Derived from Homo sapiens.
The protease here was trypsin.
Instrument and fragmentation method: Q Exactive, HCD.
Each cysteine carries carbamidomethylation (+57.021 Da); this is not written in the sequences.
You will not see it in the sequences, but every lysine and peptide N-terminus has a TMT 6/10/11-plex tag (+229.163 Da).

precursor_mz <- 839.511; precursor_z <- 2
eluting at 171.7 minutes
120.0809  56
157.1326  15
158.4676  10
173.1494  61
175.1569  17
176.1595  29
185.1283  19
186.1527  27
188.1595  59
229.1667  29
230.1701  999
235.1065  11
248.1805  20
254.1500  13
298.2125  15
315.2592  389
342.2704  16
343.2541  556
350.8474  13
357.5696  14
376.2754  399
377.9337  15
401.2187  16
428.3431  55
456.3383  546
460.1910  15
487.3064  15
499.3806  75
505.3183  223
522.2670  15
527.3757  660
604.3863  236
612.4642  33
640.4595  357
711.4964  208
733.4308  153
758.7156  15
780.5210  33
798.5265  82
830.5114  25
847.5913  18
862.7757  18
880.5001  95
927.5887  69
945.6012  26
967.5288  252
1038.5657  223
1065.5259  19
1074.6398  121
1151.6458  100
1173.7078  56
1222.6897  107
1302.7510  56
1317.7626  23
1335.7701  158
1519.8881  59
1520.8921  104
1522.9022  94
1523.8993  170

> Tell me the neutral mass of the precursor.
By the relation M = (m/z − 1.00728) × 2, M is 1677.007 Da.

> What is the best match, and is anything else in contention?
ILALASFEVEK
Posterior probability: 0.99

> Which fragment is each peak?
imm. F at 120.08 | LA-CO internal at 157.13 | LA internal at 185.13 | whole tag at 230.17 | SF internal at 235.11 | LAL internal at 298.21 | a1 at 315.26 | b1 at 343.25 | y1 at 376.28 | a2 at 428.34 | b2 at 456.34 | y2-H2O at 487.31 | a3 at 499.38 | y2 at 505.32 | b3 at 527.38 | y3 at 604.39 | a4 at 612.46 | b4 at 640.46 | b5 at 711.50 | y4 at 733.43 | b6-H2O at 780.52 | b6 at 798.53 | precursor-H2O 2+ at 830.51 | y5 at 880.50 | b7-H2O at 927.59 | b7 at 945.60 | y6 at 967.53 | y7 at 1038.57 | b8 at 1074.64 | y8 at 1151.65 | b9 at 1173.71 | y9 at 1222.69 | b10 at 1302.75 | y10-H2O at 1317.76 | y10 at 1335.77

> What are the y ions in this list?
y1, y2, y3, y4, y5, y6, y7, y8, y9 and y10.